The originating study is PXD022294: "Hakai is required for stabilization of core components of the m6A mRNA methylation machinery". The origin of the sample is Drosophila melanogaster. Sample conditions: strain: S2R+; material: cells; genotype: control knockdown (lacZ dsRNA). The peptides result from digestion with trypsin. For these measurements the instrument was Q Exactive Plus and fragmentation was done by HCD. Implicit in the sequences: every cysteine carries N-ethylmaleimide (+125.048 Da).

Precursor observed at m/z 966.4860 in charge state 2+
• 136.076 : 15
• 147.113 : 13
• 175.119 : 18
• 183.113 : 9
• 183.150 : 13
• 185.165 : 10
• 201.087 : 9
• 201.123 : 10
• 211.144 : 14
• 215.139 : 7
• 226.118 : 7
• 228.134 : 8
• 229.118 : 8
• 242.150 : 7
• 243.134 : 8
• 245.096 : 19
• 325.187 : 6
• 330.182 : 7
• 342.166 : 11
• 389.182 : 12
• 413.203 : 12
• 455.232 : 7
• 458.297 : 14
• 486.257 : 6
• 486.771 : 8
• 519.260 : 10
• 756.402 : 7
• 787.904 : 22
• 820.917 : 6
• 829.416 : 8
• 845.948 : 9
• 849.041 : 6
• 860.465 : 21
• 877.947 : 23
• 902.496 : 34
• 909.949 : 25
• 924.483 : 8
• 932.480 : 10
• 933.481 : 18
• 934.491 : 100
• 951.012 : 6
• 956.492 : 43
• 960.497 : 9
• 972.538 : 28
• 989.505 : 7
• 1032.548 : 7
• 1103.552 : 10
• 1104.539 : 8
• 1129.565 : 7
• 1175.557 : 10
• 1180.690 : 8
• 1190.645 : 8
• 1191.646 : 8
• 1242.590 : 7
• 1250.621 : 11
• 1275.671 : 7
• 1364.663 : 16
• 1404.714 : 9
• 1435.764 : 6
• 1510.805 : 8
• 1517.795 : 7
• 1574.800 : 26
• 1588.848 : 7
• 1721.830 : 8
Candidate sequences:
#1 IPM(ox)PINFNEPLSM(ox)LQR, 99%
Elemental formula: C85H138N22O25S2 | Theoretical neutral mass: 1930.9645 Da | Error: -3.6 ppm | Explained intensity: 42% | Cleavages seen: 10 of 15 | Neutral mass: 1930.957 Da | Residues the ladder does not order: P10-Q15
Marked peaks: {"175.119": "y1", "183.150": "a2", "211.144": "b2", "325.187": "int PIN", "330.182": "a3", "455.232": "b4", "486.257": "y8-18^2", "787.904": "y13^2", "860.465": "y7", "877.947": "y15-64^2", "909.949": "y15^2", "934.491": "precursor-64^2", "989.505": "y8", "1103.552": "y9", "1250.621": "y10", "1364.663": "y11", "1510.805": "y13-64", "1574.800": "y13", "1721.830": "y14"}